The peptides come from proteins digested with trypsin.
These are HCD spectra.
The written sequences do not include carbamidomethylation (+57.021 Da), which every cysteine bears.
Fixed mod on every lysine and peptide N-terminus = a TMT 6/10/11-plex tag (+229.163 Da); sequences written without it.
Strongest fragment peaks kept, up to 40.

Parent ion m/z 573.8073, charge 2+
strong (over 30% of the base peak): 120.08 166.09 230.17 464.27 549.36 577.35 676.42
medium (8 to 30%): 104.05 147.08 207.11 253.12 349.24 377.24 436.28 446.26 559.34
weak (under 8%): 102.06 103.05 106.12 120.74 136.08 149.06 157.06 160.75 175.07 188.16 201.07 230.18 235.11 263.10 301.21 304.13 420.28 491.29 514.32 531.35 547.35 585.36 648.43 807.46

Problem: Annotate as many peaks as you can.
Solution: 166.09 (y1 +F) | 253.12 (y2 +S) | 377.24 (b1 +F) | 464.27 (b2 +S) | 577.35 (b3 +I) | 676.42 (b4 +V) | 807.46 (b5 +M) | 235.11 (y2-H2O) | 446.26 (b2-H2O) | 559.34 (b3-H2O) | 349.24 (a1) | 436.28 (a2) | 549.36 (a3) | 648.43 (a4) | 147.08 (int. SS-CO) | 157.06 (int. SS-H2O) | 175.07 (int. SS) | 104.05 (immonium M) | 120.08 (immonium F) | 230.17 (intact tag)

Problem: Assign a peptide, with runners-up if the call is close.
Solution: FSIVMSSF (99%)

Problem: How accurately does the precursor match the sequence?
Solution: theoretical_mz=573.8070; error=+0.6 ppm.

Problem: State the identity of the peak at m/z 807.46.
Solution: The ion at m/z 807.46 is b5, corresponding to the first 5 residues (FSIVM), charge 1+.

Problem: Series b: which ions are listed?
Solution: b1, b2, b3, b4 and b5.

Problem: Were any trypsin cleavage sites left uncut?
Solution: The peptide contains none.